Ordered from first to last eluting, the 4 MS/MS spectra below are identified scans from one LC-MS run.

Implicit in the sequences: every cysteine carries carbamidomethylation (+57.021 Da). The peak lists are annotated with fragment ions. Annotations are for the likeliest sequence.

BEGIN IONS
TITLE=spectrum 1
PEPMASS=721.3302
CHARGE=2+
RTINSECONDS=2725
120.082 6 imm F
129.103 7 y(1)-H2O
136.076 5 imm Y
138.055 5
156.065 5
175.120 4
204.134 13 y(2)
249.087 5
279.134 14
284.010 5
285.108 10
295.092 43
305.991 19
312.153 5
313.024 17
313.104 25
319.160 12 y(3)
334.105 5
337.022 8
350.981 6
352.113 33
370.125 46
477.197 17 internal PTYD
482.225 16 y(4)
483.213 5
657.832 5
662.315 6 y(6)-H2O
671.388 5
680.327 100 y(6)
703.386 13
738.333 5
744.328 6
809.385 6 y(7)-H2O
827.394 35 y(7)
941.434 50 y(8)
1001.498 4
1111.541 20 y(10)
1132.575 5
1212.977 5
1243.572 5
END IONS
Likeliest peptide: AEEGLNFPTYDGK via the M+1 peak (prob. 0.85)
Explained intensity: 48%; Residues the ladder does not order: A1-E3, G4-L5, P8-T9, G12-K13

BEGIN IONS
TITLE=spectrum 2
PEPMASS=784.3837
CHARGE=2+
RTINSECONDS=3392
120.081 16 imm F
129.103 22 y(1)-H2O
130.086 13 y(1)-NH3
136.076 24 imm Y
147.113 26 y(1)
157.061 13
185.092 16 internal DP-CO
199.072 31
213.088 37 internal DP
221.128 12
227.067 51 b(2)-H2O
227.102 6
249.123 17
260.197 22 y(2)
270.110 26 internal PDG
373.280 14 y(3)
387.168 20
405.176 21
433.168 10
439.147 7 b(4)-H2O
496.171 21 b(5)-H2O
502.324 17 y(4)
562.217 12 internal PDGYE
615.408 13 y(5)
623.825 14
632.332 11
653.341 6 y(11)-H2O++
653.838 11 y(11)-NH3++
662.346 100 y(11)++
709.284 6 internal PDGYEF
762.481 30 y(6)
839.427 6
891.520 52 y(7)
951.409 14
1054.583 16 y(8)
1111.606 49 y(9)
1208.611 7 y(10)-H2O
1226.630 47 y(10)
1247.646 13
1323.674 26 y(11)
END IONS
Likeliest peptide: [Acetyl]-SDPDGYEFLEILK (prob. 0.99)
Explained intensity: 79%; Residues the ladder does not order: S1-D2

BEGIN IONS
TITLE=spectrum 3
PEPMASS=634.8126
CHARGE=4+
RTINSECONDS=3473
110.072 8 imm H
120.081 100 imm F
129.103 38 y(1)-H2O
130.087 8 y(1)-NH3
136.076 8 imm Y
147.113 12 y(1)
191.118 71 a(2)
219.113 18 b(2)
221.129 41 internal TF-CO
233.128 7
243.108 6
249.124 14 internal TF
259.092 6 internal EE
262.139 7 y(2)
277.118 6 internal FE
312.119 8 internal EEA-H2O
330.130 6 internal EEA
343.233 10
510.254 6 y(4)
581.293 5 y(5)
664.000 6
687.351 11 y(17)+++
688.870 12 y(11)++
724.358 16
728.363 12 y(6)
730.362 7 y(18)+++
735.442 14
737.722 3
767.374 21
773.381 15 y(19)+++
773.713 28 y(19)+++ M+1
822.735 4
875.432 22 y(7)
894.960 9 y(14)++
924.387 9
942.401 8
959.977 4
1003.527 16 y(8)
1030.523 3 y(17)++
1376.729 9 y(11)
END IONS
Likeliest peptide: AFEEAAEHFQPYIKFFATFDK (prob. 0.99)
Explained intensity: 82%; Residues the ladder does not order: A1-F2, A5-E7, H8-Q10, P11-I13, T18-F19

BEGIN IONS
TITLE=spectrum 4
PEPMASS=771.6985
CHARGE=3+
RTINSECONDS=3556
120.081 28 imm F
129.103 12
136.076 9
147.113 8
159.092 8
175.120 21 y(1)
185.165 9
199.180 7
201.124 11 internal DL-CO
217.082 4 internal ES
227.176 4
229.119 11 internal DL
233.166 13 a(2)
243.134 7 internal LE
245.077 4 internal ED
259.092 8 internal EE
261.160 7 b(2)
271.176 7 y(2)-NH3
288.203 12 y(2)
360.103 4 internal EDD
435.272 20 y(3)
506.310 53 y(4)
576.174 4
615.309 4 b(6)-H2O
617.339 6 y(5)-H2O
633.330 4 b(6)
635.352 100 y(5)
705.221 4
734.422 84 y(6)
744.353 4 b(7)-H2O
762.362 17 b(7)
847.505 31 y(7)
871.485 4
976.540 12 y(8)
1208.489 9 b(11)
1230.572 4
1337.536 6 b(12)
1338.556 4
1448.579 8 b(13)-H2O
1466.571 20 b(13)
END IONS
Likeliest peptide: FLGSDLESEDDEELVEAFLR (prob. 0.99)
Explained intensity: 87%; Residues the ladder does not order: F1-L2, G3-L6, S8-D11

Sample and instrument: Source organism: Homo sapiens. The proteins had been digested by trypsin. Fragmentation by HCD.